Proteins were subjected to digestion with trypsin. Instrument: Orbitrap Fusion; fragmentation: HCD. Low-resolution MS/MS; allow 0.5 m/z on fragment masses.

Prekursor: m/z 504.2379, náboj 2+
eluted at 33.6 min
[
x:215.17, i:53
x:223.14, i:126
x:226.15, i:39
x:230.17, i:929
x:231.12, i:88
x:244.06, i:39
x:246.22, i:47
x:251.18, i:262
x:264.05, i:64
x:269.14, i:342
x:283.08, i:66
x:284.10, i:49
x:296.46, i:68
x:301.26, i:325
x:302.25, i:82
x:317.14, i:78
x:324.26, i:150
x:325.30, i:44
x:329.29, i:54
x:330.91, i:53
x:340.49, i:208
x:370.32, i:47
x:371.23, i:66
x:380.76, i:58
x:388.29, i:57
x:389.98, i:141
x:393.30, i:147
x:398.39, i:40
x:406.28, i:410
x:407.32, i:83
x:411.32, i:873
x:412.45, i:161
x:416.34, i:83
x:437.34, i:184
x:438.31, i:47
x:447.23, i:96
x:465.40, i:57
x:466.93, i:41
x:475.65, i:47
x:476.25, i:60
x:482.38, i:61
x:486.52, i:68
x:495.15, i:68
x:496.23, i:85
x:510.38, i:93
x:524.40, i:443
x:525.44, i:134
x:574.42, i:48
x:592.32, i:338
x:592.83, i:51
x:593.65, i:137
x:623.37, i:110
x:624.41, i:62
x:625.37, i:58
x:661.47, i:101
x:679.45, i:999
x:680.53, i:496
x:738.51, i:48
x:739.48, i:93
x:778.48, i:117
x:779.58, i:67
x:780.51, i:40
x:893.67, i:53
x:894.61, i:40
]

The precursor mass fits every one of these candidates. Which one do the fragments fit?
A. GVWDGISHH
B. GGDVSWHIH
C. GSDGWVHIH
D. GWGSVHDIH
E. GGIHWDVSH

GGDVSWHIH, candidate B.

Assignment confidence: 0.99
Interpreted peaks: 679.45 is y5, 230.17 is b3, 680.53 is y5 13C, 406.28 is y3, 269.14 is y2, 592.32 is y4, 251.18 is y2-H2O, 340.49 is y5++, 389.98 is y6++, 778.48 is y6, 661.47 is y5-H2O, 447.23 is y7++, 739.48 is b7, 407.32 is y3 13C, 416.34 is b5, 779.58 is y6 13C, 329.29 is b4